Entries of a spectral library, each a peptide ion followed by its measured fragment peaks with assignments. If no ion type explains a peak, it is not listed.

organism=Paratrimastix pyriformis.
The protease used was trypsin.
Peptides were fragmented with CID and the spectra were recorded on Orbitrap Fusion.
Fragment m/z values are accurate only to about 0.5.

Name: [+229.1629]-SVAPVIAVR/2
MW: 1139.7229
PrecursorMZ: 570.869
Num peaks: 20
175.18 24 y_1
257.20 8 y_2-NH3
289.26 11 a_1
317.28 34 b_1
345.29 12 y_3
388.36 15 a_2
416.34 37 b_2
459.33 6 a_3
487.33 69 b_3
561.90 100 prec-H2O^2
654.48 63 y_6
683.41 84 b_5
684.58 9 b_5 M+1
725.46 58 y_7
778.60 8 b_6-H2O
796.53 54 b_6
824.56 47 y_8
867.59 73 b_7
938.63 5 a_8
966.70 61 b_8
Reliability: confident, 99%